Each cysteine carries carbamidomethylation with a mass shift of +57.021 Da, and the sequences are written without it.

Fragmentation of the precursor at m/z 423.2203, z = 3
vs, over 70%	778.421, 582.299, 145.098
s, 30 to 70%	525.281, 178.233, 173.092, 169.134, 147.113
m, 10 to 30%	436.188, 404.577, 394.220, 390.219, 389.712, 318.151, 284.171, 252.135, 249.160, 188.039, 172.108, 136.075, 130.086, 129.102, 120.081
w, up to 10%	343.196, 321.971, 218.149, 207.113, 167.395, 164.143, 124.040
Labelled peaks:
mz,ion
129.102,y1-H2O
130.086,y1-NH3
145.098,a2
147.113,y1
173.092,b2
284.171,y2
318.151,internal LGM(ox)
343.196,b4
389.712,y8++
525.281,y5
582.299,y6
778.421,y8
Candidate peptides: {"TALGM(ox)PVGPGSHK": 0.99}
Modified residues: oxidation on M5 | Formula: C54H90N16O17S | Error: +0.0 ppm | Intensity explained: 64% | Cleavages seen: 7 of 12 | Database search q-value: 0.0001 | Stretches of unproven order: T1-A2, L3-G4, P6-V7, P9-S11

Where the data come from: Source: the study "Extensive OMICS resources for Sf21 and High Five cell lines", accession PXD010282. The study covers Spodoptera frugiperda and Trichoplusia ni. Experimental condition: strain: High Five; material: cells; extract: tryptic peptides, high pH reversed-phase prefractionated; method: MaxQuant Andromeda peak list, HCD FTMS. Protease: trypsin. Processing: isotope clusters collapsed and converted to charge 1; other peaks left as measured.